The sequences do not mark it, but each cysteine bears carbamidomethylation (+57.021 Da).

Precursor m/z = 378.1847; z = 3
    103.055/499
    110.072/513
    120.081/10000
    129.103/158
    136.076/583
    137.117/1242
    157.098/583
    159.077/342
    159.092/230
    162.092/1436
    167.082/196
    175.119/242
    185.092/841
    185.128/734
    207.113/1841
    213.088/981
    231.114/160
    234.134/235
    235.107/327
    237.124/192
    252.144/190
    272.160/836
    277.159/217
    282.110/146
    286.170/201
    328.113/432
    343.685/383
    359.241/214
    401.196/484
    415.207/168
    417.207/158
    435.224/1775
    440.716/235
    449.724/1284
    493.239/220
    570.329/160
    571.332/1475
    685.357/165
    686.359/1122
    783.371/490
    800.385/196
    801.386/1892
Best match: FSPDDK[Label:13C(6)15N(2)]YSR[Label:13C(6)15N(4)]
Chance of being right: 0.99
Not ruled out: none found
Intensity explained: 81%; Bond coverage: 8 of 8; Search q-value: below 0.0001; Protein match: H/ACA ribonucleoprotein complex subunit 3 (NOP10, Q9NPE3); Protein positions: 35-43; Species: Homo sapiens; Precursor neutral mass: 1131.532 Da; Order taken from the database: none
Peaks accounted for: imm. F = 120.08, y6 = 801.39, a2 = 207.11, y3 = 435.22, y4 = 571.33, y7++ = 449.72, y5 = 686.36, PD internal = 213.09, SP internal = 185.09, y2 = 272.16, y1 = 185.13, SP-CO internal = 157.10, imm. Y = 136.08, y6-H2O = 783.37, y6++ = 401.20, PDD internal = 328.11, y5++ = 343.69, b2 = 235.11, y7-H2O++ = 440.72, y8++ = 493.24, y4++ = 286.17, SP-H2O internal = 167.08, DK[Label:13C(6)15N(2)] internal = 252.14, DK[Label:13C(6)15N(2)]Y internal = 415.21

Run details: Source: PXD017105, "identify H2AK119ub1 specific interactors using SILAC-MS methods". Species: Homo sapiens. Sample conditions: strain: HEK293T; material: nuclear extract pull-down; extract: mononucleosome pull-down, in-gel digest; bait: H2AK119ub1 mononucleosome and unmodified H2A mononucleosome mixed. For digestion, trypsin was used. The spectra come from Q Exactive, and fragmentation was by HCD.